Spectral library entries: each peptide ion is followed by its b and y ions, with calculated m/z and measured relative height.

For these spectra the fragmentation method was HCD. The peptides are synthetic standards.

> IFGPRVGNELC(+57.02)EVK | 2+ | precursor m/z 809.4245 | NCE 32
147.113,7988 "y1"
246.181,8687 "y2"
261.160,2460 "b2"
318.181,685 "b3"
375.224,1628 "y3"
485.759,3418 "b9++"
535.254,3403 "y4"
542.301,1523 "b10++"
571.335,870 "b5"
622.316,1638 "b11++"
648.339,1656 "y5"
650.838,698 "y11++"
670.404,503 "b6"
679.348,2791 "y12++"
686.838,1853 "b12++"
727.425,489 "b7"
736.372,441 "b13++"
752.882,2061 "y13++"
777.381,561 "y6"
841.468,1245 "b8"
891.424,121 "y7"
948.445,1142 "y8"
970.510,8828 "b9"
1047.514,679 "y9"
1083.595,6699 "b10"
1203.615,150 "y10"
1243.625,2659 "b11"
1300.668,295 "y11"
1357.689,1381 "y12"
1372.668,10000 "b12"
1471.736,2791 "b13"
1504.758,322 "y13"

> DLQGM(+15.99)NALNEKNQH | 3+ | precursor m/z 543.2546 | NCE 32
156.077,10000 "y1"
229.118,5806 "b2"
263.640,278 "y4++"
284.135,738 "y2"
328.162,246 "y5++"
357.177,1208 "b3"
385.183,1487 "y6++"
398.178,2949 "y3"
414.198,454 "b4"
441.725,2347 "y7++"
477.244,2051 "y8++"
526.273,2954 "y4"
534.265,3516 "y9++"
607.783,1732 "y10++"
636.294,8984 "y11++"
655.316,2172 "y5"
675.277,306 "b6"
700.323,2327 "y12++"
746.314,450 "b7"
769.359,5620 "y6"
882.443,3083 "y7"
953.480,1086 "y8"
1067.523,867 "y9"

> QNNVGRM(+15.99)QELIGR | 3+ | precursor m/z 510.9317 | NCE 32
175.119,1481 "y1"
232.140,1212 "y2"
243.109,710 "b2"
345.224,1927 "y3"
357.152,375 "b3"
458.309,2588 "y4"
509.777,583 "y8++"
513.242,272 "b5"
538.287,10000 "y9++"
587.351,1318 "y5"
587.822,2156 "y10++"
644.843,3096 "y11++"
650.327,323 "b11++"
701.865,2092 "y12++"
715.410,594 "y6"

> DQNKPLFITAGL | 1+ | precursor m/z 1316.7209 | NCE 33
189.123,195 "y2"
244.093,10000 "b2"
260.160,390 "y3"
358.136,4382 "b3"
361.208,775 "y4"
474.292,686 "y5"
486.231,3054 "b4"
583.283,2527 "b5"
621.361,678 "y6"
696.367,3940 "b6"
831.497,6357 "y8"
843.436,4709 "b7"
956.520,5327 "b8"
959.592,1653 "y9"
1057.568,1434 "b9"
1073.635,703 "y10"
1128.605,2035 "b10"
1185.626,837 "b11"
1201.694,500 "y11"

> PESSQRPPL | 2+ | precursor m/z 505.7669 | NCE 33
227.103,3171 "b2"
229.155,510 "y2"
314.135,640 "b3"
326.207,1768 "y3"
343.167,226 "b6++"
349.203,18 "y6++"
391.693,289 "b7++"
392.719,22 "y7++"
401.167,70 "b4"
440.220,158 "b8++"
482.309,595 "y4"
529.225,47 "b5"
610.367,703 "y5"
685.326,547 "b6"
697.399,1703 "y6"
782.379,86 "b7"
784.431,10000 "y7"
913.474,5474 "y8"

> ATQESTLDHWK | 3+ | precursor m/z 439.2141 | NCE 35
147.113,10000 "y1"
173.092,4084 "b2"
333.192,4788 "y2"
400.208,2125 "y6++"
443.725,1884 "y7++"
470.251,4043 "y3"
508.246,1809 "y8++"
585.278,6450 "y4"
698.362,3840 "y5"
799.410,1918 "y6"
886.442,3005 "y7"
1015.484,1808 "y8"

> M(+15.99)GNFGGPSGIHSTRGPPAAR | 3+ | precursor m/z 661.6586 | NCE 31
175.119,695 "y1"
205.064,2334 "b2"
319.107,2166 "b3"
456.754,583 "y9++"
466.175,660 "b4"
525.284,720 "y10++"
610.336,386 "y12++"
702.379,3257 "y14++"
730.889,3716 "y15++"
759.400,10000 "y16++"
832.934,4441 "y17++"
889.956,1148 "y18++"
918.467,1313 "y19++"

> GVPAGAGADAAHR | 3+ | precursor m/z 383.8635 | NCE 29
156.593,1923 "y2++"
157.097,5318 "b2"
175.119,5397 "y1"
192.111,2507 "y3++"
227.630,6243 "y4++"
254.150,270 "b3"
285.143,3356 "y5++"
312.178,7060 "y2"
320.662,1440 "y6++"
325.187,146 "b4"
349.172,6517 "y7++"
383.215,10000 "y3"
384.691,4539 "y8++"
413.202,9978 "y9++"
448.720,8307 "y10++"
453.246,2249 "b6"
454.252,7000 "y4"
488.236,395 "b12++"
497.247,6723 "y11++"
569.279,4948 "y5"
640.316,1508 "y6"
697.338,5221 "y7"
768.375,1064 "y8"
825.396,4569 "y9"
896.433,2816 "y10"